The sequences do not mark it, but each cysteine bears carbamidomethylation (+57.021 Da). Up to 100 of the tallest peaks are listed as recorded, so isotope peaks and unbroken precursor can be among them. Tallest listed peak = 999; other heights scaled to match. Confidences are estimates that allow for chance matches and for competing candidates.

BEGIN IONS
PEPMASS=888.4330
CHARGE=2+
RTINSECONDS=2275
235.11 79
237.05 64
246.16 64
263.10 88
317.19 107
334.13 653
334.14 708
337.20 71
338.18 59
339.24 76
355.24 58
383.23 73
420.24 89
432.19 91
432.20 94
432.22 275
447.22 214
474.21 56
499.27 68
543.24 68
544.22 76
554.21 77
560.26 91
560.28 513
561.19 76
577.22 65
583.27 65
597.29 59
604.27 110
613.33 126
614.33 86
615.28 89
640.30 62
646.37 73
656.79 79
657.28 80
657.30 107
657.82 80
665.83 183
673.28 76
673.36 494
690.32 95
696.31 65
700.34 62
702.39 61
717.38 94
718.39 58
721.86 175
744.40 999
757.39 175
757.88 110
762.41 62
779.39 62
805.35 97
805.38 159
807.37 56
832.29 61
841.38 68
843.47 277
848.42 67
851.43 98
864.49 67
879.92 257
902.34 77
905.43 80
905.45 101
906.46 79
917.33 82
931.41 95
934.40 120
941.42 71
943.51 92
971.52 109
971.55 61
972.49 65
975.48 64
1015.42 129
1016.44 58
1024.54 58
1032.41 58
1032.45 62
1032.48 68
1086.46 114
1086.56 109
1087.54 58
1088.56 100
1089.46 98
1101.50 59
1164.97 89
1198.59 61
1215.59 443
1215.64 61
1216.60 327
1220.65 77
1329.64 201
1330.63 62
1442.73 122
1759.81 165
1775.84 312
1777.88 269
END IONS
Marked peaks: 246.16 (y2 +AR), 317.19 (y3 +A), 432.22 (y4 +D), 560.28 (y5 +Q), 673.36 (y6 +I), 744.40 (y7 +A), 843.47 (y8 +V), 971.52 (y9 +Q), 1086.56 (y10 +D), 1215.59 (y11 +E), 1329.64 (y12 +N), 1442.73 (y13 +L), 721.86 (y13 2+), 757.39 (y14 2+ +A), 263.10 (b2 +DF), 334.14 (b3 +A), 447.22 (b4 +L), 690.32 (b6 +NE), 805.35 (b7 +D), 1032.45 (b9 +QV), 673.28 (b6-NH3), 1015.42 (b9-NH3), 1086.46 (b10-NH3), 1198.59 (b11-H2O), 235.11 (a2), 879.92 (precursor-NH3 2+), 757.88 (y14 2+ M+1), 1216.60 (y11 M+1), 1330.63 (y12 M+1)
Candidate sequences:
- DFALNEDQVAIQDAAR [almost certain, 99%]
Modified residues: none
Elemental formula: C75H118N22O28
Precursor error: +1.6 ppm
Explained intensity: 50%
Backbone bonds with an ion: 13 of 15
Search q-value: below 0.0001
Protein: Acyl-CoA dehydrogenase, short-chain specific (CCNA_01412, A0A0H3C6G8)
Residues: 4-19
Order not shown by the fragments: D1-F2, A15-R16

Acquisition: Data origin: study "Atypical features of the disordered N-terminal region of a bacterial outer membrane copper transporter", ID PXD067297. The sample is from Caulobacter vibrioides NA1000. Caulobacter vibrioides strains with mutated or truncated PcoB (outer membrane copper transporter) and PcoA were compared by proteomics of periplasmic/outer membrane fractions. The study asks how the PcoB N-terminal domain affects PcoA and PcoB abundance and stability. Digestion was done with trypsin. The instrument in this experiment was timsTOF Pro.